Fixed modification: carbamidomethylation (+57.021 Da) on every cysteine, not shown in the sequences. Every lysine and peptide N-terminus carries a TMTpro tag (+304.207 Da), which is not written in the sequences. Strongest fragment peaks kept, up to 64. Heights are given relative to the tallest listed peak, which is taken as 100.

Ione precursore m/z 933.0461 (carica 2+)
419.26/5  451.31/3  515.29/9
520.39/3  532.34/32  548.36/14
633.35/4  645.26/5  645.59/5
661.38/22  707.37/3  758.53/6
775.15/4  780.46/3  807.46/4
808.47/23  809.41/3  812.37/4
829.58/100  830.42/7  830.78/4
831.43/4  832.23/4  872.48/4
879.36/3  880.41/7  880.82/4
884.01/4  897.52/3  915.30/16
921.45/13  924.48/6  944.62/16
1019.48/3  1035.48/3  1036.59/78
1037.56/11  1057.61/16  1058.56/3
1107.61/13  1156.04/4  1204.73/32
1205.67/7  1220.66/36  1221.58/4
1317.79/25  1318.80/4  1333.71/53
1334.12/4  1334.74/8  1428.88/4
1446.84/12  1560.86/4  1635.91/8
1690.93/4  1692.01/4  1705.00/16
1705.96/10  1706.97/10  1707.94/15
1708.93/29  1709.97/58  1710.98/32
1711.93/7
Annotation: 532.34 = y4 | 645.59 = y5 | 758.53 = y6 | 829.58 = y7 | 944.62 = y8 | 1057.61 = y9 | 1204.73 = y10 | 1317.79 = y11 | 1446.84 = y12 | 419.26 = b1 | 548.36 = b2 | 661.38 = b3 | 808.47 = b4 | 921.45 = b5 | 1036.59 = b6 | 1107.61 = b7 | 1220.66 = b8 | 1333.71 = b9 | 1690.93 = b12 | 515.29 = y4-NH3 | 1428.88 = y12-H2O | 1019.48 = b6-NH3 | 1560.86 = b11-NH3 | 633.35 = a3 | 780.46 = a4 | 809.41 = b4 isotope | 830.42 = y7 isotope | 1037.56 = b6 isotope | 1058.56 = y9 isotope | 1205.67 = y10 isotope | 1221.58 = b8 isotope | 1318.80 = y11 isotope | 1692.01 = b12 isotope
Sequence: NELFIDALIPFLR
How sure: confident
Not ruled out: -
PTMs: only the fixed ones
Monoisotopic mass: 1864.0783 Da
Precursor error: -0.4 ppm
Explained intensity: 66%
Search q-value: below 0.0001
Measured neutral mass: 1864.078 Da

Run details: The material is from Streptomyces formicae. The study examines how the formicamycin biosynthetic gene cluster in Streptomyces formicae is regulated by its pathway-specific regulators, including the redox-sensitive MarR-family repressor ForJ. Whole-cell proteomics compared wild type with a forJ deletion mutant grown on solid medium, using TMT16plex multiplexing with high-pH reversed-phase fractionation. Sample conditions: material: whole-cell biomass; medium: SFM agar; time: 5 days growth. Enzyme: trypsin. Peptides were fragmented with CID and the spectra were recorded on Orbitrap Eclipse. Low-resolution MS/MS; allow 0.5 m/z on fragment masses.